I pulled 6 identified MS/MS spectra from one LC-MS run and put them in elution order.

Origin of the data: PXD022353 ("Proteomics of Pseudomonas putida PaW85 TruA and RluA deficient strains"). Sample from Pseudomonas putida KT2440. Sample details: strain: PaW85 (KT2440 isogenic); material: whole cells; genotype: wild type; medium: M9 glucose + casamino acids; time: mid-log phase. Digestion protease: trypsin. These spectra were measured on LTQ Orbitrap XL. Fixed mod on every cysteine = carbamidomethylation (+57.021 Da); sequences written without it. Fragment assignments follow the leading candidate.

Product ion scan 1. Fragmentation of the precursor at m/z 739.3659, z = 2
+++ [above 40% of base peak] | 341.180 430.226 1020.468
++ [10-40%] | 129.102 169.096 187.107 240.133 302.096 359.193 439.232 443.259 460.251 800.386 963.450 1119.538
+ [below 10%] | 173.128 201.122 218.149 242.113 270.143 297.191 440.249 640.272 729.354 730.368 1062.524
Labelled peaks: y2 at 218.149 | y4 at 430.226 | y7 at 729.354 | y8 at 800.386 | y9 at 963.450 | y10 at 1020.468 | y11 at 1119.538 | b2 at 187.107 | b4 at 359.193 | y1-18 at 129.102 | y2-17 at 201.122 | b2-18 at 169.096 | b3-18 at 240.133 | b4-18 at 341.180 | b5-18 at 440.249 | p-18^2 at 730.368
Peptide: VSATVGYANANPDAK
How sure: 99%
Not ruled out: nothing close

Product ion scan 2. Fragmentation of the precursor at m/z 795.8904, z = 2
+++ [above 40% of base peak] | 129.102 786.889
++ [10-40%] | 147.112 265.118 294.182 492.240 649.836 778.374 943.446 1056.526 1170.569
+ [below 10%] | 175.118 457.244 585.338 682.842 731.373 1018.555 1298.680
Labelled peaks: y1 at 147.112 | y2 at 294.182 | y3 at 457.244 | y4 at 585.338 | y7 at 943.446 | y8 at 1056.526 | y9 at 1170.569 | y10 at 1298.680 | y10^2 at 649.836 | y11^2 at 731.373 | y1-18 at 129.102 | a2 at 265.118 | p-18^2 at 786.889
Peptide: EYKNINEDKYFK
How sure: 99%
Not ruled out: nothing close

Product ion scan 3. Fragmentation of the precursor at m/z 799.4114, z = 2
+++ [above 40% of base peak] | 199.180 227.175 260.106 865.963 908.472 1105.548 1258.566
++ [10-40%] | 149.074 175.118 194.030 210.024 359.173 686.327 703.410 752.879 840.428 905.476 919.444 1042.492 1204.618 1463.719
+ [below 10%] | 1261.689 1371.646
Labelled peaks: y1 at 175.118 | y8 at 840.428 | y10 at 1042.492 | y12 at 1258.566 | y13 at 1371.646 | y13^2 at 686.327 | b2 at 227.175 | a2 at 199.180
Peptide: LLLSESDGGEVHVSR
How sure: 90%
Not ruled out: nothing close

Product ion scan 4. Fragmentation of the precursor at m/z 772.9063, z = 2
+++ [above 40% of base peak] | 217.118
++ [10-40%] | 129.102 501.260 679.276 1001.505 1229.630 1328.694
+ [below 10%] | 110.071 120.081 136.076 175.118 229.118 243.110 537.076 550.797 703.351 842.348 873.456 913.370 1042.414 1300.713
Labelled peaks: y2 at 217.118 | b6 at 703.351 | b8 at 873.456 | b9 at 1001.505 | b9^2 at 501.260 | b10^2 at 550.797 | b11 at 1229.630 | b12 at 1328.694 | int. VE at 229.118 | immonium F at 120.081
Peptide: GFQRVDGLQVEVPT
How sure: 90%
Not ruled out: nothing close

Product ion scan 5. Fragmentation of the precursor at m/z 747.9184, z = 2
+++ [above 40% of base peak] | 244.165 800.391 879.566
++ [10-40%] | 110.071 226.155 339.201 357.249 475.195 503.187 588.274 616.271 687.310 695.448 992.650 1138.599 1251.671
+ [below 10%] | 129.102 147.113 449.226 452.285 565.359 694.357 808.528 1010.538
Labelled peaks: y1 at 147.113 | y2 at 244.165 | y3 at 357.249 | y6 at 695.448 | y7 at 808.528 | y8 at 879.566 | y9 at 992.650 | y10^2 at 565.359 | b4 at 503.187 | b5 at 616.271 | b6 at 687.310 | b7 at 800.391 | b8^2 at 449.226 | b9 at 1010.538 | b10 at 1138.599 | b11 at 1251.671 | y1-18 at 129.102 | y2-18 at 226.155 | a4 at 475.195 | a5 at 588.274 | int. PIQ at 339.201 | int. LPIQ at 452.285 | immonium H at 110.071
Peptide: YSDHIALPIQLPK
How sure: 99%
Not ruled out: nothing close

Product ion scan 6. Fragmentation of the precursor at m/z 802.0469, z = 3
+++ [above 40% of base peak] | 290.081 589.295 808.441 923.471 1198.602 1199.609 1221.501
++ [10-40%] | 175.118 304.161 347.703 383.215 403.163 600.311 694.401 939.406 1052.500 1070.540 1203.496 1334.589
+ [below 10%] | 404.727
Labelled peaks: y1 at 175.118 | y3 at 383.215 | y6 at 694.401 | y6^2 at 347.703 | y8 at 808.441 | y8^2 at 404.727 | y9 at 923.471 | y10 at 1070.540 | b10 at 1221.501 | b11 at 1334.589 | b10-18 at 1203.496
Peptide: EGFETEHYIDIFDGGPTLHAR
How sure: 90%
Not ruled out: nothing close